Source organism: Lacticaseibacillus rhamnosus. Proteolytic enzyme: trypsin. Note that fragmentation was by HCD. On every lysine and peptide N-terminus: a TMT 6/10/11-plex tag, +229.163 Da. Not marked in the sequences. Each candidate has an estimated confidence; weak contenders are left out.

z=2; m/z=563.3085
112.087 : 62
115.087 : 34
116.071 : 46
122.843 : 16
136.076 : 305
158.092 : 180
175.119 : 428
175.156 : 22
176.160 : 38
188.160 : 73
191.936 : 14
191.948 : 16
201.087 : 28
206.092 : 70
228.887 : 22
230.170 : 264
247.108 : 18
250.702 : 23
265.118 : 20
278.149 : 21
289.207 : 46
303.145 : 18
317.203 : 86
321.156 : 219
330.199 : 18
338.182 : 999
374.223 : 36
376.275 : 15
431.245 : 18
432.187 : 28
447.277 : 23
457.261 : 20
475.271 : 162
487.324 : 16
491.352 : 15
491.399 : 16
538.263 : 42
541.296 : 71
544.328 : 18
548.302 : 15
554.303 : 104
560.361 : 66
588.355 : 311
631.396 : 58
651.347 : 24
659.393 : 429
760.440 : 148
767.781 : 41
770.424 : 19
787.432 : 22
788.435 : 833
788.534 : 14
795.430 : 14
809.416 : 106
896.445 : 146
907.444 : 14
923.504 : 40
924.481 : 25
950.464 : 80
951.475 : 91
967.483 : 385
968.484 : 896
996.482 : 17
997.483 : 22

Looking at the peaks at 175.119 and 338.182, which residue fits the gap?
Spacing 163.063 -> tyrosine (Y), residue mass 163.063.

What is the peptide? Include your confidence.
SGTLAEYR
Certainty: firm

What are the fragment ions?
[(338.182, "y2"), (788.435, "b6"), (659.393, "b5"), (175.119, "y1"), (588.355, "b4"), (136.076, "immonium Y"), (230.170, "cleaved tag"), (321.156, "y2-NH3"), (158.092, "y1-NH3"), (475.271, "b3"), (760.440, "a6"), (809.416, "y7"), (554.303, "p-H2O²⁺"), (317.203, "b1"), (560.361, "a4"), (112.087, "immonium R-NH3"), (631.396, "a5"), (289.207, "a1"), (538.263, "y4"), (374.223, "b2"), (201.087, "int(AE)"), (651.347, "y5"), (447.277, "a3"), (457.261, "b3-H2O"), (770.424, "b6-H2O")]

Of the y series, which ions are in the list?
y1, y2, y4, y5 and y7.

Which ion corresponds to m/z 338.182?
mz=338.182; ion=y2; description=the last 2 residues (YR), charge 1+

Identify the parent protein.
Small ribosomal subunit protein bS21 (rpsU, A0A0D6UC46), residues 26 to 33.